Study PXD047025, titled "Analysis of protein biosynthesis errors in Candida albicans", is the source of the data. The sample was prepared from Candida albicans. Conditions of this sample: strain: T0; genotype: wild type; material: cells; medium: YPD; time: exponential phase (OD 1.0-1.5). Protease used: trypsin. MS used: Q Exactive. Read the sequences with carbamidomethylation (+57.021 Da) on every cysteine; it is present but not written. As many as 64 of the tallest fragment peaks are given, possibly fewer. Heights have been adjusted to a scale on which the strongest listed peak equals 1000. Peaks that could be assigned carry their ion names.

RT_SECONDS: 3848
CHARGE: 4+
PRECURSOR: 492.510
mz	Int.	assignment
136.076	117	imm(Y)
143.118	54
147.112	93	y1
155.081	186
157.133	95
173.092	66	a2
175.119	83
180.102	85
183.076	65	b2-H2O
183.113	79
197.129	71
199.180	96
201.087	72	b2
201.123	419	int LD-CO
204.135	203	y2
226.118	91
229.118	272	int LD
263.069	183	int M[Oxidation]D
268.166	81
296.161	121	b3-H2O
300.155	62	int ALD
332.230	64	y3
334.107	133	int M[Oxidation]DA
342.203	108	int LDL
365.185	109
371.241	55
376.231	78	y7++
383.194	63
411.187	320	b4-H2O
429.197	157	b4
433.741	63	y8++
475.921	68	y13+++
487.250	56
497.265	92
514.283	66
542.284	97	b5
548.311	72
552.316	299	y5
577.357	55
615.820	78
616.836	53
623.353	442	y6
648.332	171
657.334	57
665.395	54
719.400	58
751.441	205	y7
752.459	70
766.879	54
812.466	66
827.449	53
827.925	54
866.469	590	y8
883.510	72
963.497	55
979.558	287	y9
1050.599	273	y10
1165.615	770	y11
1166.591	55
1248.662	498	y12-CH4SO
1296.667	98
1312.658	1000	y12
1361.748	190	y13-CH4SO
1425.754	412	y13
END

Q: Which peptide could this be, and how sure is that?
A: {"EALDLIM[Oxidation]DAIDKAGYKGK": 0.99}

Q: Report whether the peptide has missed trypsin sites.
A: 2 found, after K12 and K16.

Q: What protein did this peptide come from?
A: Enolase 1 (ENO1, P30575), residues 225 to 242.